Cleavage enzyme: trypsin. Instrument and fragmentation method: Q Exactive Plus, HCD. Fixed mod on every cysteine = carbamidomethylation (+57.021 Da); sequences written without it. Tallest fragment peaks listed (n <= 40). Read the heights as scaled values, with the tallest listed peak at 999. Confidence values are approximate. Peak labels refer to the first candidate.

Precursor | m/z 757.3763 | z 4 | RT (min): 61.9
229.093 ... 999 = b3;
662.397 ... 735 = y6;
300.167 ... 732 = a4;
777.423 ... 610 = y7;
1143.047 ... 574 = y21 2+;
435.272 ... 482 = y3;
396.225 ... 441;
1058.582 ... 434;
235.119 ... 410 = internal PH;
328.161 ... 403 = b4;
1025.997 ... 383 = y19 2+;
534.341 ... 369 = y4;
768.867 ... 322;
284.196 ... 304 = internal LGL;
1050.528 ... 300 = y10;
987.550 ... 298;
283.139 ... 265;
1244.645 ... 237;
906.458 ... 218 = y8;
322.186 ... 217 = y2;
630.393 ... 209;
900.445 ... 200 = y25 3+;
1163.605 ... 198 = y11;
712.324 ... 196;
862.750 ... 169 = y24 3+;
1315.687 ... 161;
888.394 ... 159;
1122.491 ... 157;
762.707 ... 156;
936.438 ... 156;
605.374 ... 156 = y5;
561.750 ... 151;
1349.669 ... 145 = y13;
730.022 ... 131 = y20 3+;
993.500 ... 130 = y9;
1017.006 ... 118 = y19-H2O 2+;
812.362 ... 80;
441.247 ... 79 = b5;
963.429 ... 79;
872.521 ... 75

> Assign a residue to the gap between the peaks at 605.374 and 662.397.
It works out to 57.023, which fits glycine (G) (residue mass 57.021).

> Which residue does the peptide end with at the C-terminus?
It is arginine (R).

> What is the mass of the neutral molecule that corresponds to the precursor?
By the relation M = (m/z − 1.00728) × 4, M is 3025.476 Da.

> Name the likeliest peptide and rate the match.
GGNVLGLMPHPDRAFDADLGSEDGAVLFR [0.99]

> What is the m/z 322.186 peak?
Ion: y2. m/z: 322.186. Corresponds to the last 2 residues (FR), charge 1+.